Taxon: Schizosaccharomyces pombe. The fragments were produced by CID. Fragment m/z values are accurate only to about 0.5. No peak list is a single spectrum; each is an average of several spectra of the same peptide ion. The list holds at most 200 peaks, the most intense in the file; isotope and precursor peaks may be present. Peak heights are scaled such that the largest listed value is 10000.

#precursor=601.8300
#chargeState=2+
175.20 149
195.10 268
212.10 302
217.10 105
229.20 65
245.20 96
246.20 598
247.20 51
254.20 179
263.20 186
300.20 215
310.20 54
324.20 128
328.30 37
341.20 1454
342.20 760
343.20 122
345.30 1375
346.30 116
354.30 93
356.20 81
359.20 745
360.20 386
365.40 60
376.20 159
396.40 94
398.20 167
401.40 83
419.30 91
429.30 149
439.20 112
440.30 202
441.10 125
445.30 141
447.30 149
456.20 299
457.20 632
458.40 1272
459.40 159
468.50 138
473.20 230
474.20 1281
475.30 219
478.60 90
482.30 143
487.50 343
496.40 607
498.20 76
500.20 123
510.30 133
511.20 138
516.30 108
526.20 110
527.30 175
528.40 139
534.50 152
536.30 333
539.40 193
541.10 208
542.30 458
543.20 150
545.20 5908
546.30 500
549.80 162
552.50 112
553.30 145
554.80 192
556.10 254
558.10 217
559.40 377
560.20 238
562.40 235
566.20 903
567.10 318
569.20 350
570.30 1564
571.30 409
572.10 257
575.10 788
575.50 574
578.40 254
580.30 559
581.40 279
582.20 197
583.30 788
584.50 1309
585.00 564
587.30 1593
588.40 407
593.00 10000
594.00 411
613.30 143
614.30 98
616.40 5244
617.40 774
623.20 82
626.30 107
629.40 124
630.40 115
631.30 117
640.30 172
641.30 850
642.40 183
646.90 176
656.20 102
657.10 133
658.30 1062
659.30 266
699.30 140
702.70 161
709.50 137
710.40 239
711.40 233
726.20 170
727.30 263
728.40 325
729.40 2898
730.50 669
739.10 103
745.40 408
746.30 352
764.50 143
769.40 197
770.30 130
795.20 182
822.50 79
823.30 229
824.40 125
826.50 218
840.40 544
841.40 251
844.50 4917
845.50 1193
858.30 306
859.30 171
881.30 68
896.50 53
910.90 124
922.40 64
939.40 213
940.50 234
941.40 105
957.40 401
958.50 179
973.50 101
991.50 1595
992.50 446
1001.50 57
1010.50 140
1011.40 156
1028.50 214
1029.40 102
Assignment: NPFDIASIVAR - 99%
Modifications: none
Monoisotopic mass: 1201.6455 Da
Matched intensity: 68%
Protein match: Vigilin 1 (vgl1, O59810)
Protein positions: 501-511
Protein's organism: Schizosaccharomyces pombe
Interpreted peaks: 246.20 y2, 345.30 y3, 458.40 y4, 616.40 y6, 729.40 y7, 844.50 y8, 991.50 y9, 212.10 b2, 359.20 b3, 474.20 b4, 587.30 b5, 658.30 b6, 745.40 b7, 1028.50 b10, 440.30 y4-18, 826.50 y8-18, 195.10 b2-17, 341.20 b3-18, 456.20 b4-18, 457.20 b4-17, 569.20 b5-18, 570.30 b5-17, 641.30 b6-17, 727.30 b7-18, 728.40 b7-17, 840.40 b8-18, 940.50 b9-17, 545.20 y5 or y10^2, 593.00 precursor-18^2, 459.40 y4 isotope, 475.30 b4 isotope, 571.30 b5-17 isotope, 588.40 b5 isotope, 617.40 y6 isotope, 642.40 b6-17 isotope, 659.30 b6 isotope, 730.50 y7 isotope, 845.50 y8 isotope, 941.40 b9-17 isotope, 992.50 y9 isotope, 1029.40 b10 isotope